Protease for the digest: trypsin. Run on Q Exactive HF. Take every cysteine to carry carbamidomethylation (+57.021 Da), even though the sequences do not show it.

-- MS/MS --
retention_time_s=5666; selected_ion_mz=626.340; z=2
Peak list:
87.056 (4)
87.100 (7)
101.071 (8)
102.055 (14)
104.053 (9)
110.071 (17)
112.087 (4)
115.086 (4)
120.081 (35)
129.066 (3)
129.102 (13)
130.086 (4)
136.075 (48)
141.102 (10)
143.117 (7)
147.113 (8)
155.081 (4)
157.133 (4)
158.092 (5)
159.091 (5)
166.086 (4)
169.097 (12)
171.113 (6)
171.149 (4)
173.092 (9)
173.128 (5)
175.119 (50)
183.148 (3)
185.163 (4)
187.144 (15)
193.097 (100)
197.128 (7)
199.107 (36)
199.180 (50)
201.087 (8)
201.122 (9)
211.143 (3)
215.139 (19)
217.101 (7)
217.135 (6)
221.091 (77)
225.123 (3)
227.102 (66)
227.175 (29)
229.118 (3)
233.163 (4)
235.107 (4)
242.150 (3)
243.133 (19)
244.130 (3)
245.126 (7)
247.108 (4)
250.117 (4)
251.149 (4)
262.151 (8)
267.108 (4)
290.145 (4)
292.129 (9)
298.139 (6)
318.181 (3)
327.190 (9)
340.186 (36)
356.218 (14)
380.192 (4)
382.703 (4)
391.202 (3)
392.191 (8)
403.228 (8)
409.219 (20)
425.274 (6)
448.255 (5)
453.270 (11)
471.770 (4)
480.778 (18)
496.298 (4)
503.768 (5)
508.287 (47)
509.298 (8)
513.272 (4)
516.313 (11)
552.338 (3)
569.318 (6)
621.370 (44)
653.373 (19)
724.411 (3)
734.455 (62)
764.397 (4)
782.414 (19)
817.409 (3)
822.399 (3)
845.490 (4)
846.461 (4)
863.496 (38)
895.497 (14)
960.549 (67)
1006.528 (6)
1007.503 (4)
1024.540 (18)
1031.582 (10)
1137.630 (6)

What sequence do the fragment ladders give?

A neutral mass of 1250.665 Da follows from the precursor at m/z 626.340 with charge 2+.

Starting from water plus a proton (19.018), the y series reads from the C-terminus:
y1 175.119: +156.101 = R
y2 262.151: +87.032 = S
y3 409.219: +147.068 = F
y4 508.287: +99.068 = V
y5 621.370: +113.083 = L/I
y6 734.455: +113.085 = L/I
y7 863.496: +129.041 = E
y8 960.549: +97.053 = P
y9 1031.582: +71.033 = A
Last y ion to MH+: 220.09 = perhaps G + Y (order unknown)

b series, read from the N-terminus, starting from a proton (1.007):
b2 221.091: +220.084 = perhaps G + Y (order unknown)
b3 292.129: +71.038 = A

Together the steps give <gap 220.084>APELLVFSR, with each open stretch written as its mass. Each L may be isoleucine.

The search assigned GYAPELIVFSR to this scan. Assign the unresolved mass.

Gap 220.084 -> GY (220.085)
Its calculated mass is 1250.666 Da, and the precursor gives 1250.665.

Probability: 0.99
Explained peaks: 102.055 (E immonium) | 112.087 (R-17 immonium) | 120.081 (F immonium) | 136.075 (Y immonium) | 141.102 (internal AP-28) | 158.092 (y1-17) | 169.097 (internal AP) | 175.119 (y1) | 193.097 (a2) | 199.107 (internal PE-28) | 199.180 (internal LI-28) | 215.139 (internal EL-28) | 221.091 (b2) | 225.123 (internal EL-18) | 227.102 (internal PE) | 227.175 (internal LI) | 235.107 (internal YA) | 243.133 (internal EL) | 245.126 (y2-17) | 262.151 (y2) | 292.129 (b3) | 298.139 (internal APE) | 340.186 (internal PEL) | 356.218 (internal ELI) | 392.191 (y3-17) | 409.219 (y3) | 453.270 (internal PELI) | 471.770 (y8-18^2) | 480.778 (y8^2) | 508.287 (y4) | 552.338 (internal PELIV) | 621.370 (y5) | 734.455 (y6) | 845.490 (y7-18) | 863.496 (y7) | 960.549 (y8) | 1031.582 (y9)